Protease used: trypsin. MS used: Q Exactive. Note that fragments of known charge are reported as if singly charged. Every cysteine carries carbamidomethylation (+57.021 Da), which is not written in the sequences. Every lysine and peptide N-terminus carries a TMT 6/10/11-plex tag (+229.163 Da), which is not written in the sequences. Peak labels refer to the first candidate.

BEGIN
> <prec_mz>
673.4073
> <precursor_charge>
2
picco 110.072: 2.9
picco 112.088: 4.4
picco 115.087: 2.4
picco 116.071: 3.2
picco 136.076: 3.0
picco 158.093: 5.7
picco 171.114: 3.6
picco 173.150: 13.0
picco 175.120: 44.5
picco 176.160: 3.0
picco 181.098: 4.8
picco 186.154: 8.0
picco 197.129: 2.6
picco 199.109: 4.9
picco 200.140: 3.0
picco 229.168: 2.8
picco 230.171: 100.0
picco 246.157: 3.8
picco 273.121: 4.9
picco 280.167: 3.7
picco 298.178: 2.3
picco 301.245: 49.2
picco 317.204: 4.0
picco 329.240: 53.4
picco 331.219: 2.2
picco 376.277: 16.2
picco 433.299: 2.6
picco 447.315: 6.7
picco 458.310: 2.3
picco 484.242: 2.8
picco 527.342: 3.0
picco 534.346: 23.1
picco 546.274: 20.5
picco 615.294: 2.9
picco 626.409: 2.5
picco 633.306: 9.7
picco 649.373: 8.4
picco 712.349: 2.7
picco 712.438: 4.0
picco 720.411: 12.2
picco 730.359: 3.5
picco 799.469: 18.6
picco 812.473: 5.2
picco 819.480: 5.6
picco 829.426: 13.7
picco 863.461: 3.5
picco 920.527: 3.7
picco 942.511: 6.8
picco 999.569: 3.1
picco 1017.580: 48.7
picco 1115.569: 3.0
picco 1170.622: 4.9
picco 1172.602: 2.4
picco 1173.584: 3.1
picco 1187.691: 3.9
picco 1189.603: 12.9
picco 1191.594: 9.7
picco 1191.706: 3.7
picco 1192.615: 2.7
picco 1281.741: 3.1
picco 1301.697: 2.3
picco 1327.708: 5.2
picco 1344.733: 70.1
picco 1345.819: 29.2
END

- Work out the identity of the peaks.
  230.171 (whole tag); 280.167 (int. PTV-H2O); 298.178 (int. PTV); 301.245 (a1); 329.240 (b1); 376.277 (y1); 447.315 (y2); 484.242 (int. PTVAD); 527.342 (b3); 534.346 (y3); 626.409 (b4); 649.373 (y4); 720.411 (y5); 812.473 (b6); 819.480 (y6); 920.527 (y7); 999.569 (y8-H2O); 1017.580 (y8); 1345.819 (precursor)

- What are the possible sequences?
  VPTVADSAK [99%]

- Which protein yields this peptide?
  Sulfatase-modifying factor enzyme-like domain-containing protein (H16_A2693, Q0K899), residues 236 to 244; number of other genes with the same peptide: 1.